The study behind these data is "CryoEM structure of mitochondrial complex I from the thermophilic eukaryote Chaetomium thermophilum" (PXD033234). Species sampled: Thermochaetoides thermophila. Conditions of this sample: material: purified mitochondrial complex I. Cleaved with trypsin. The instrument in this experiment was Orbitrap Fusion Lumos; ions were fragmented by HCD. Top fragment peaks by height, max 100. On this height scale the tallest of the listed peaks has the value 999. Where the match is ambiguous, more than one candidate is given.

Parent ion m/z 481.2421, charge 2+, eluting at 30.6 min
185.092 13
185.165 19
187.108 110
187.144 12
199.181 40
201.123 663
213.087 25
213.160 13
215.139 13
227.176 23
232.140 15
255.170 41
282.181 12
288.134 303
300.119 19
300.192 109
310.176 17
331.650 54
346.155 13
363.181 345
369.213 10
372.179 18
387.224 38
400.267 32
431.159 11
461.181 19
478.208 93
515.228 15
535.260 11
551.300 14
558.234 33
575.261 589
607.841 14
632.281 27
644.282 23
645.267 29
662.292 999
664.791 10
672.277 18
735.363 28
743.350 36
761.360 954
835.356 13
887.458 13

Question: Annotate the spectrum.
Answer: y2 = 232.140 | y3 = 363.181 | y4 = 478.208 | y5 = 575.261 | y5^2+ = 288.134 | y6 = 662.292 | y6^2+ = 331.650 | y7 = 761.360 | b2 = 201.123 | b3 = 300.192 | b4 = 387.224 | y3-NH3 = 346.155 | y4-NH3 = 461.181 | y5-NH3 = 558.234 | y6-H2O = 644.282 | y6-NH3 = 645.267 | y7-H2O = 743.350 | y7-H2O^2+ = 372.179 | b3-H2O = 282.181 | b4-H2O = 369.213 | internal SP = 185.092 | internal LV-CO = 185.165 | internal VS = 187.108 | internal PD = 213.087 | internal LV = 213.160 | internal SPD = 300.119 | internal SPDM = 431.159

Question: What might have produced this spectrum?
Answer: SLVSPDMGR (0.99)

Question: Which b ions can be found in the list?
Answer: b2, b3 and b4.

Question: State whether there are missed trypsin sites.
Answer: Zero missed sites.

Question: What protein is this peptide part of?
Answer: Putative 40S ribosomal protein (CTHT_0018890, G0S2Y0, Chaetomium thermophilum), residues 418 to 426.

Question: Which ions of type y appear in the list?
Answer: y2, y3, y4, y5, y6 and y7.